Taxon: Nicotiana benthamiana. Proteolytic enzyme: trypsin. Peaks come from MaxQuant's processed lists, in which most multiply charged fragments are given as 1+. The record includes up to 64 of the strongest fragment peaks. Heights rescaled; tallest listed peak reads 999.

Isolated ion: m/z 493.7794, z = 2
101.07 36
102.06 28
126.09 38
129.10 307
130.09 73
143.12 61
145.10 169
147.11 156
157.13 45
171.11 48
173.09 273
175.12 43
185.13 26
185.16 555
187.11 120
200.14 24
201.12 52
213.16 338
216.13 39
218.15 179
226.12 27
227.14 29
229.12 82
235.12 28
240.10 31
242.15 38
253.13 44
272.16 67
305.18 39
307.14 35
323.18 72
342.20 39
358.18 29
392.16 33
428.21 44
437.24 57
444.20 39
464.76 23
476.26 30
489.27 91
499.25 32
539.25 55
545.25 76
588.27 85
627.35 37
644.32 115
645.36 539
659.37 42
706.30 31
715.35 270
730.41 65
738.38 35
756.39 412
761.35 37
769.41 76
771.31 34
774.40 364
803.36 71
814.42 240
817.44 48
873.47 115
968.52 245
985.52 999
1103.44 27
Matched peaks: imm. E 102.06 | y1-H2O 129.10 | y1-NH3 130.09 | y1 147.11 | a2 185.16 | y2-H2O 200.14 | y2-NH3 201.12 | b2 213.16 | internal SK 216.13 | y2 218.15 | internal VE 229.12 | y6^2 323.18 | b3 342.20 | internal PSKD 428.21 | y8^2 437.24 | internal PSKDA 499.25 | y6-H2O 627.35 | y6 645.36 | y7-H2O 756.39 | b7 769.41 | y7 774.40 | y8 873.47
Ranked matches:
- IVEPSKDAK, probability 0.99
Bond coverage: 5 of 8
Measured neutral mass: 985.544 Da
Order not fixed by the main ion series: P4-D7